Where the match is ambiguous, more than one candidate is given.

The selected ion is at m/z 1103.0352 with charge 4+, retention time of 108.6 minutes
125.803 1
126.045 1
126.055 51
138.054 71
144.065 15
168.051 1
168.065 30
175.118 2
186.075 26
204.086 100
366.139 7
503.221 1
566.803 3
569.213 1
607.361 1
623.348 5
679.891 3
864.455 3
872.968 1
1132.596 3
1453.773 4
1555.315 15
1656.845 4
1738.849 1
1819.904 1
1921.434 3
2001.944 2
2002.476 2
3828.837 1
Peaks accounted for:
* 138.054 = HexNAc fragment
* 144.065 = HexNAc fragment
* 168.065 = HexNAc-2H2O
* 175.118 = y1
* 186.075 = HexNAc-H2O
* 204.086 = HexNAc
* 366.139 = HexHexNAc
* 566.803 = b10++
* 607.361 = b5
* 623.348 = b11++
* 679.891 = b12++
* 864.455 = y8
* 872.968 = b16++
* 1132.596 = b10
* 1453.773 = Y0++
* 1555.315 = Y1++
* 1656.845 = Y2++
Leading candidate: LSLHRPALEDLLLGSEAN[Glycan:HexNAc5Hex3]LTCTLTGLR as its M+1 isotope
Estimated confidence: highly likely
Next best: none found
Mods: an N-glycan of composition HexNAc5Hex3 on N18; Molecular formula: C184H311N41O80S; Monoisotopic mass: 4407.1249 Da; Intensity explained: 81%; Bonds covered: 7 of 26

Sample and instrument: Species listed for the study: Mycobacterium tuberculosis and Homo sapiens. Sample conditions: extract: FASP tryptic digest. Cleavage enzyme: trypsin. Measured on Q Exactive (HCD).